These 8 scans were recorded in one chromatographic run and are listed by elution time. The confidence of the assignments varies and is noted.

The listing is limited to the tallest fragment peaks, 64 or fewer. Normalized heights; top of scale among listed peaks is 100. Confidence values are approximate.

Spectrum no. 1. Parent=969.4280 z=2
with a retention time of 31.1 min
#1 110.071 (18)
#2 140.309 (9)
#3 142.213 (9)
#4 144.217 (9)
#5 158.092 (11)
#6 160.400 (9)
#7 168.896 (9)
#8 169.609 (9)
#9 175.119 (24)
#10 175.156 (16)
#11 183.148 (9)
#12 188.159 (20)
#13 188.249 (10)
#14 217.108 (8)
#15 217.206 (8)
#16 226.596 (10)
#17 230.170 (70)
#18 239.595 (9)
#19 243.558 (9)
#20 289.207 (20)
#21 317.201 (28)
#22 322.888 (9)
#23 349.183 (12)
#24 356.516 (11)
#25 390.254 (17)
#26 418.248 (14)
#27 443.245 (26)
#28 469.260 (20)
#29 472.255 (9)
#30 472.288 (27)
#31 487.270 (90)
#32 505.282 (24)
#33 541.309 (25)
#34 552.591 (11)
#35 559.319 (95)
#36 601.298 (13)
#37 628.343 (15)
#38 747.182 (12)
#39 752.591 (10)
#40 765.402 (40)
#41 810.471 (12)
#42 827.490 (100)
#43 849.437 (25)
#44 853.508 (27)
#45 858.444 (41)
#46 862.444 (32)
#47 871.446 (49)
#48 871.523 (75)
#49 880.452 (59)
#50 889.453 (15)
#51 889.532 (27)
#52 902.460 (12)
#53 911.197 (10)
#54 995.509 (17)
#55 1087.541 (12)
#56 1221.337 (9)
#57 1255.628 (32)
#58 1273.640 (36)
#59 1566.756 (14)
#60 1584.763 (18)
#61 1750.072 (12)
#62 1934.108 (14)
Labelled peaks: [(175.12, "y1"), (349.18, "y3"), (559.32, "y5"), (317.20, "b1"), (418.25, "b2"), (158.09, "y1-NH3"), (541.31, "y5-H2O"), (628.34, "y6-H3PO4"), (765.40, "y7-H3PO4"), (902.46, "y8-H3PO4"), (1087.54, "y10-H3PO4"), (1255.63, "y12-H3PO4"), (487.27, "b3-H3PO4"), (289.21, "a1"), (390.25, "a2"), (110.07, "imm. H"), (230.17, "cleaved tag")]
Sequences that fit: {"[TMT6plex]-STS[Phospho]PAGQHHS[Phospho]PISSR": "95%"}
Mods: a TMT 6/10/11-plex tag on the N-terminus, phosphorylation on S3 and phosphorylation on S10
Theoretical neutral mass: 1936.8397 Da
Mass error: +0.9 ppm
Explained intensity: 37%
Source protein: Zinc finger CCCH domain-containing protein 13 (ZC3H13, Q5T200)
Location: 316-330
Order taken from the database: S3-S10, P11-I12

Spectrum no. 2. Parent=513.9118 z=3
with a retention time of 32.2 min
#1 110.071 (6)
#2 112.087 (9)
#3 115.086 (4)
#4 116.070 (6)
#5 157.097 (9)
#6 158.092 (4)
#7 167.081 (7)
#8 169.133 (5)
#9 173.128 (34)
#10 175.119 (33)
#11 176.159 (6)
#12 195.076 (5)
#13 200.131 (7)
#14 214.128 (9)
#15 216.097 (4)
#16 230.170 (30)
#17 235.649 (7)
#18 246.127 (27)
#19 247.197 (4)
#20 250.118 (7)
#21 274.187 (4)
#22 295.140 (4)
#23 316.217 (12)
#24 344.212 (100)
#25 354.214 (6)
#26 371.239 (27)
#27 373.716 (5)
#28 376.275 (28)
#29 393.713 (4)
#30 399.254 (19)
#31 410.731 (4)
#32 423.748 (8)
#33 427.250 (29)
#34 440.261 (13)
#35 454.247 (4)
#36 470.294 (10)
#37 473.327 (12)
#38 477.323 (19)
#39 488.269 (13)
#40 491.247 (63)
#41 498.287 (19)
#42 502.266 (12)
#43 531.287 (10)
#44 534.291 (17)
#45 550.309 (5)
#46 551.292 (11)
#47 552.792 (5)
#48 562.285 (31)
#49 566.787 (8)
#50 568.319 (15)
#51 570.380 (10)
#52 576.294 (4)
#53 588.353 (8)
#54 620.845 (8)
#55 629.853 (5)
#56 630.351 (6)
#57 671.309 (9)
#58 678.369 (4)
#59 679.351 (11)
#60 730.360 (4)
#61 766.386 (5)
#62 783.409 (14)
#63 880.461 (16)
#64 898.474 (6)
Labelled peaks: [(175.12, "y1"), (274.19, "y2"), (371.24, "y3"), (344.21, "b1"), (491.25, "b2"), (562.29, "b3"), (158.09, "y1-NH3"), (354.21, "y3-NH3"), (440.26, "y4-H3PO4"), (568.32, "y5-H3PO4"), (783.41, "y7-H3PO4"), (880.46, "y8-H3PO4"), (427.25, "b2-CH4SO"), (498.29, "b3-CH4SO"), (316.22, "a1"), (534.29, "a3"), (216.10, "int SQ"), (112.09, "imm. R-NH3"), (230.17, "cleaved tag")]
Sequences that fit: {"[TMT6plex]-NM[Oxidation]APSQQS[Phospho]PVR": "99%"}
Mods: a TMT 6/10/11-plex tag on the N-terminus, oxidation on M2 and phosphorylation on S8
Theoretical neutral mass: 1538.7115 Da
Mass error: +1.3 ppm
Explained intensity: 53%
Source protein: Abl interactor 2 (ABI2, Q9NYB9)
Location: 220-230
Order taken from the database: P4-S8

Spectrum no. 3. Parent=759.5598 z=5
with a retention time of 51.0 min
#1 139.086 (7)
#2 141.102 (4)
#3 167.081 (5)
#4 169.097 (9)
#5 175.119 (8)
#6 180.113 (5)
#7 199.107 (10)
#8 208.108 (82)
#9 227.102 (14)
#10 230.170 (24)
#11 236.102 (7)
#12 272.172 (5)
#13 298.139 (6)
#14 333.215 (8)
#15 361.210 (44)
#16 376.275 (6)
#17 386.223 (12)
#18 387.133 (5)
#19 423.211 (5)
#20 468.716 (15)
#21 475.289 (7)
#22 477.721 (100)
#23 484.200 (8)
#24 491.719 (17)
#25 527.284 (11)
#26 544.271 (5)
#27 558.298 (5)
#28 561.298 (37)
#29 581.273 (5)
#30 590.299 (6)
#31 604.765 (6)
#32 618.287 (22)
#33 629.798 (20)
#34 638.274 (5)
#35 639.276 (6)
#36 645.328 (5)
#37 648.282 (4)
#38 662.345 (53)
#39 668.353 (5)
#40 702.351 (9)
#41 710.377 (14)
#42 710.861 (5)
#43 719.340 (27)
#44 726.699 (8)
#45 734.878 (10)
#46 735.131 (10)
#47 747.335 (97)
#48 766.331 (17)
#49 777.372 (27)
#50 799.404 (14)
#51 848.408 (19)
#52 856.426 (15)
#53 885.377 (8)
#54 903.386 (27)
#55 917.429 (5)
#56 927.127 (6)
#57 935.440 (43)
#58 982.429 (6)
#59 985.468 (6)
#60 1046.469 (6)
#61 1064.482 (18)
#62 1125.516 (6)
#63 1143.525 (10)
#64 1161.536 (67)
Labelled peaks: [(175.12, "y1"), (272.17, "y2"), (558.30, "y5"), (645.33, "y6"), (702.35, "y7"), (799.40, "y8"), (856.43, "y9"), (985.47, "y10"), (484.20, "b2"), (638.27, "b4"), (766.33, "b5"), (386.22, "b2-H3PO4"), (668.35, "b5-H3PO4"), (230.17, "cleaved tag")]
Sequences that fit: {"[TMT6plex]-SS[Phospho]PGQPEAGPEGAQERPSQAAPAVEAEGPGSSQAPR": "80%", "[TMT6plex]-S[Phospho]SPGQPEAGPEGAQERPSQAAPAVEAEGPGSSQAPR": "10%"}
The peaks do not settle the modification site.
Source protein: Alpha-taxilin (TXLNA, P40222)
Location: 18-53

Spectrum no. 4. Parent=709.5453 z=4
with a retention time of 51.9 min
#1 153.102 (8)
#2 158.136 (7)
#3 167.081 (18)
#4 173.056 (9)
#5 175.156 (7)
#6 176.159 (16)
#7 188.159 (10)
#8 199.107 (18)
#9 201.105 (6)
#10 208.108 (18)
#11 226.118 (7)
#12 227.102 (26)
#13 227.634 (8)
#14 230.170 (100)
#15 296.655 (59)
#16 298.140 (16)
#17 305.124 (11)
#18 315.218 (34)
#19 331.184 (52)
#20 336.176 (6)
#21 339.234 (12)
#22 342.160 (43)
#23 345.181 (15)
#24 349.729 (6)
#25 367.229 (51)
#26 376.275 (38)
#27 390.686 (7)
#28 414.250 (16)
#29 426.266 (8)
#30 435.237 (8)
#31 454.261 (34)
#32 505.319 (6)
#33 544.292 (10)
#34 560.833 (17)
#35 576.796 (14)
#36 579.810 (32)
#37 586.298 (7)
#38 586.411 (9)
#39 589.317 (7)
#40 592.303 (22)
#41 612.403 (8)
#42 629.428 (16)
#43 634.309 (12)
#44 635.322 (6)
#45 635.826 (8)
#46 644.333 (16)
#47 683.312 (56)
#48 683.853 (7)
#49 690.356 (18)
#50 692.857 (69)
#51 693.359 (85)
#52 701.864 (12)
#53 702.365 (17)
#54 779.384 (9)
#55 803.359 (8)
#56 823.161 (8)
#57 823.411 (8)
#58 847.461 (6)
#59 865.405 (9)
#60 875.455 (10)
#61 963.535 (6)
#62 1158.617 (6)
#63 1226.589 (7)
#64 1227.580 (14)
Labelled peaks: [(376.28, "y1"), (629.43, "y3"), (315.22, "y3++"), (367.23, "b1"), (454.26, "b2"), (227.63, "b2++"), (612.40, "y3-NH3"), (349.73, "y4-H3PO4++"), (414.25, "y5-H3PO4++"), (544.29, "y7-H3PO4++"), (1158.62, "y8-H3PO4"), (579.81, "y8-H3PO4++"), (644.33, "y9-H3PO4++"), (692.86, "y10-H3PO4++"), (683.31, "b4-H3PO4"), (342.16, "b4-H3PO4++"), (390.69, "b5-H3PO4++"), (339.23, "a1"), (426.27, "a2"), (586.30, "a3"), (298.14, "int PEA"), (230.17, "cleaved tag"), (693.36, "y10-H3PO4++ iso1")]
Sequences that fit: {"[TMT6plex]-HSC[Carbamidomethyl]S[Phospho]PMGDGDPEAMEES[Phospho]PRK[TMT6plex]": "99%"}
Mods: a TMT 6/10/11-plex tag on the N-terminus, carbamidomethylation on C3, phosphorylation on S4, phosphorylation on S17 and a TMT 6/10/11-plex tag on K20
Theoretical neutral mass: 2834.1518 Da
Mass error: +0.1 ppm
Explained intensity: 56%
Source protein: Ubiquitin carboxyl-terminal hydrolase 36 (USP36, Q9P275)
Location: 936-955
Order taken from the database: C3-S17, P18-R19

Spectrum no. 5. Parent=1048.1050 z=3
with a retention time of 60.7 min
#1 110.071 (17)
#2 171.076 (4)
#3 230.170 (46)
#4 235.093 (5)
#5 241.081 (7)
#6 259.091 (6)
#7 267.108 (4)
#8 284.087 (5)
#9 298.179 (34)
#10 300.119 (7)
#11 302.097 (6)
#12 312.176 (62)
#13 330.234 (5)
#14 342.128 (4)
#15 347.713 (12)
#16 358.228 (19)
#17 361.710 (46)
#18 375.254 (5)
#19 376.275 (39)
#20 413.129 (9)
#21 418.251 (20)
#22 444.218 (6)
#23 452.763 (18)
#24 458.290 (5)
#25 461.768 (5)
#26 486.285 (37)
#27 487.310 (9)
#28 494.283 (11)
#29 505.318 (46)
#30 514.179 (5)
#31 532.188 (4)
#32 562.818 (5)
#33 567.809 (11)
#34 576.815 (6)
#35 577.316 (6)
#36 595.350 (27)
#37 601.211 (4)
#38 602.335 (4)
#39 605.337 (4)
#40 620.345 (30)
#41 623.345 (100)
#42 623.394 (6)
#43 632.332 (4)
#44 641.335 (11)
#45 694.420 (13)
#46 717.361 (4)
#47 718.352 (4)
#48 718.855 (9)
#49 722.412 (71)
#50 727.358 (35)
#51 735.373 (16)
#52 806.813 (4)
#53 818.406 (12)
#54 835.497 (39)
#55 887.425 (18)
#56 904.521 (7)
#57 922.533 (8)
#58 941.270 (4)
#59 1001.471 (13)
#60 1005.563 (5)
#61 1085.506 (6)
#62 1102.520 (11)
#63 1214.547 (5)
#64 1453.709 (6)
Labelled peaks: [(376.28, "y1"), (505.32, "y2"), (620.35, "y3"), (735.37, "y4"), (358.23, "b1"), (486.29, "b2"), (623.35, "b3"), (312.18, "b3++"), (722.41, "b4"), (361.71, "b4++"), (835.50, "b5"), (418.25, "b5++"), (922.53, "b6"), (461.77, "b6++"), (576.82, "b8++"), (641.34, "b9++"), (1453.71, "b11"), (727.36, "b11++"), (487.31, "y2-H2O"), (602.34, "y3-H2O"), (717.36, "y4-H2O"), (818.41, "y5-H3PO4"), (605.34, "b3-H2O"), (904.52, "b6-H2O"), (452.76, "b6-H2O++"), (1005.56, "b7-H2O"), (567.81, "b8-H2O++"), (632.33, "b9-H2O++"), (330.23, "a1"), (458.29, "a2"), (595.35, "a3"), (694.42, "a4"), (241.08, "int EE-H2O"), (259.09, "int EE"), (284.09, "int EGD-H2O"), (302.10, "int EGD"), (110.07, "imm. H"), (230.17, "cleaved tag"), (577.32, "b8++ iso1")]
Sequences that fit: {"[TMT6plex]-QQHVISTEEGDMMETNS[Phospho]T[Phospho]DDEK[TMT6plex]": "55%", "[TMT6plex]-QQHVISTEEGDMMET[Phospho]NST[Phospho]DDEK[TMT6plex]": "40%"}
The peaks do not settle the modification site.
Source protein: Histone deacetylase complex subunit SAP130 (SAP130, Q9H0E3)
Location: 839-860

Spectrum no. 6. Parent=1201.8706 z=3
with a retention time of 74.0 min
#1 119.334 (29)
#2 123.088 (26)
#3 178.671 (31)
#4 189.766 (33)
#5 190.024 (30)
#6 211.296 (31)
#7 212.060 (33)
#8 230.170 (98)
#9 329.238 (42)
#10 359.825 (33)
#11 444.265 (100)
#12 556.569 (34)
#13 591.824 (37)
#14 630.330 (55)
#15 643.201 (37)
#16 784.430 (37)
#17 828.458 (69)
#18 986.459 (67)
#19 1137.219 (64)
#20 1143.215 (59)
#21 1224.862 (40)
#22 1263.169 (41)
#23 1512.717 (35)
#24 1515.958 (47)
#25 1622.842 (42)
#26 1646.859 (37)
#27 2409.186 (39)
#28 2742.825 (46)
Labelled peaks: [(828.46, "y7"), (1622.84, "y15"), (329.24, "b1"), (444.27, "b2"), (630.33, "b4"), (986.46, "b8-H3PO4"), (230.17, "cleaved tag")]
Sequences that fit: {"[TMT6plex]-VDGET[Phospho]ASDSESRAES[Phospho]APLPVSADDTPEVLNR": "10%", "[TMT6plex]-VDGETAS[Phospho]DSESRAES[Phospho]APLPVSADDTPEVLNR": "10%", "[TMT6plex]-VDGET[Phospho]ASDSES[Phospho]RAESAPLPVSADDTPEVLNR": "10%", "[TMT6plex]-VDGETAS[Phospho]DSES[Phospho]RAESAPLPVSADDTPEVLNR": "5%"}
The peaks do not settle the modification site.

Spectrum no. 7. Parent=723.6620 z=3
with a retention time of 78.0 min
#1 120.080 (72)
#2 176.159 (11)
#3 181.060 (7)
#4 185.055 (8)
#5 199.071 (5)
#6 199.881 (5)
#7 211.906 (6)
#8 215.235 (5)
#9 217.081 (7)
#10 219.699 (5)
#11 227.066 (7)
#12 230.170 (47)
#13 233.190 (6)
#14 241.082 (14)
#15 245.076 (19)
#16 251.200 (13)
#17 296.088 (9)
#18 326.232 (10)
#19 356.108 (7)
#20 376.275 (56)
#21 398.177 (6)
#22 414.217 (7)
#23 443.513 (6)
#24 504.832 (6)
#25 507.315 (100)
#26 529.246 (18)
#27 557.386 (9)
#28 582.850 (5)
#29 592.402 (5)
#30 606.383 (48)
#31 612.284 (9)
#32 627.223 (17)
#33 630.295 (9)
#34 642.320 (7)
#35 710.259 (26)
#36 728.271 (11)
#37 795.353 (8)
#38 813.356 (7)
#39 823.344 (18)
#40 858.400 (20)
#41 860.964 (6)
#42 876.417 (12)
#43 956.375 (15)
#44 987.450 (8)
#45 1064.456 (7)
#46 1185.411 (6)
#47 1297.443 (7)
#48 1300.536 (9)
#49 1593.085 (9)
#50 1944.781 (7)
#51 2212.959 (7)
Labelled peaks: [(376.28, "y1"), (507.32, "y2"), (606.38, "y3"), (627.22, "b3"), (728.27, "b4"), (956.38, "b6"), (414.22, "b2-H3PO4"), (529.25, "b3-H3PO4"), (630.30, "b4-H3PO4"), (710.26, "b4-H2O"), (823.34, "b5-H2O"), (858.40, "b6-H3PO4"), (987.45, "b7-H3PO4"), (199.07, "int DT-H2O"), (217.08, "int DT"), (227.07, "int DE-H2O"), (245.08, "int DE"), (120.08, "imm. F"), (230.17, "cleaved tag")]
Sequences that fit: {"[TMT6plex]-S[Phospho]DDTLDEEDSFVMK[TMT6plex]": "99%"}
Mods: a TMT 6/10/11-plex tag on the N-terminus, phosphorylation on S1 and a TMT 6/10/11-plex tag on K14
Theoretical neutral mass: 2167.9638 Da
Mass error: +0.2 ppm
Explained intensity: 68%
Source protein: Death-associated protein kinase 1 (DAPK1, P53355)
Location: 333-346
Order taken from the database: S1-D3, L5-D6, E7-F11

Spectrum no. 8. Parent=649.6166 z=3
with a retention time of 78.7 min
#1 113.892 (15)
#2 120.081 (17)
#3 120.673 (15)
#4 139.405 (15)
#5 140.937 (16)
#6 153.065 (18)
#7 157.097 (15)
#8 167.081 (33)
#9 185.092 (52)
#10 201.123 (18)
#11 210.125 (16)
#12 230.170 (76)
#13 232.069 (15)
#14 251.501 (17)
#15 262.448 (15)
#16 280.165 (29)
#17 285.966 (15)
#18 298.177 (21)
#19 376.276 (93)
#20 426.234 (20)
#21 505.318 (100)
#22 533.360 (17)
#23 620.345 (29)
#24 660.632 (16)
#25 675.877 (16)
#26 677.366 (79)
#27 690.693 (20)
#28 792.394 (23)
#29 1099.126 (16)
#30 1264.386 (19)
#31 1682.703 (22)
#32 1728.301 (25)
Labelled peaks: [(376.28, "y1"), (505.32, "y2"), (620.35, "y3"), (677.37, "y4"), (792.39, "y5"), (230.17, "cleaved tag")]
Sequences that fit: {"[Acetyl]-MLPS[Phospho]LQESM[Oxidation]DGDEK[TMT6plex]": "35%", "[Acetyl]-M[Oxidation]LPS[Phospho]LQESMDGDEK[TMT6plex]": "30%", "[Acetyl]-M[Oxidation]LPSLQES[Phospho]MDGDEK[TMT6plex]": "20%"}
The peaks do not settle the modification site.
Source protein: Protein Njmu-R1 (C17orf75, Q9HAS0)
Location: 1-14

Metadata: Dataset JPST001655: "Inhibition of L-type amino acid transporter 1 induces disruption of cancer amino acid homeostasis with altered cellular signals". The material is from Homo sapiens. Recorded for this sample: material: biliary tract cancer cells; strain: KKU-100; time: 30 min; extract: Fe(III)-IMAC phosphopeptide enrichment. Proteolysis was carried out with trypsin. The mass spectrometer was Q Exactive.